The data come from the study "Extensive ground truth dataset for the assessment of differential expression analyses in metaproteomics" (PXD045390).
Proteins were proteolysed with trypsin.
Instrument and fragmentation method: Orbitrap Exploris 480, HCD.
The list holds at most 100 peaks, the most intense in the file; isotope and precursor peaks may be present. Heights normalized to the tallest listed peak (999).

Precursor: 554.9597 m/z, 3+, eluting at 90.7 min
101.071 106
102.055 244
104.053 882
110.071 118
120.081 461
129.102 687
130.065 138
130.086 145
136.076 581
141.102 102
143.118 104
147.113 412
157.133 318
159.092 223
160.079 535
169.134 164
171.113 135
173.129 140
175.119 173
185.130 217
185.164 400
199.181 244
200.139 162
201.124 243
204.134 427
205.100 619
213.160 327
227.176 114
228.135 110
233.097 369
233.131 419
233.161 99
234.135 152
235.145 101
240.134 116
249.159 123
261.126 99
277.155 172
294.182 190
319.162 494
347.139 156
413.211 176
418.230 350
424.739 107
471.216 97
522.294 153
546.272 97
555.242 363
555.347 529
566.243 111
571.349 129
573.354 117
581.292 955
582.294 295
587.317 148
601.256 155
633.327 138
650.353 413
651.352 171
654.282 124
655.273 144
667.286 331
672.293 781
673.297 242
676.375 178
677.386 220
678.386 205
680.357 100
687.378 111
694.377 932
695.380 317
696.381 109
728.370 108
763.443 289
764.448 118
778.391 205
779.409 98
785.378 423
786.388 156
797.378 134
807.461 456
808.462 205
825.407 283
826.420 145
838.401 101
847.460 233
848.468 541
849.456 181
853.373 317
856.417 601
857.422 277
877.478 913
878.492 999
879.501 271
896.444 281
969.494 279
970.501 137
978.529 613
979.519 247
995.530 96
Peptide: DKQGGDAIALLYVDGK [0.99]
Modified residues: none
Calculated mass: 1661.8625 Da
Error: -3.1 ppm
Explained intensity: 40%
Bond coverage: 10 of 15
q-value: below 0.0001
Order not fixed by the main ion series: D1-D6
Peak annotations: y1 (147.113), y2 (204.134), y3 (319.162), y4 (418.230), y5 (581.292), y6 (694.377), y7 (807.461), y8 (878.492), b6 (601.256), b7 (672.293), b8 (785.378), b9 (856.417), b10 (969.494), y1-H2O (129.102), y1-NH3 (130.086), b7-H2O (654.282), b7-NH3 (655.273), b9-H2O (838.401), imm Q (101.071), imm Y (136.076), y5 iso1 (582.294), b7 iso1 (673.297), y6 iso1 (695.380), y6 iso2 (696.381), b8 iso1 (786.388), y7 iso1 (808.462), b9 iso1 (857.422), y8 iso1 (879.501), b10 iso1 (970.501)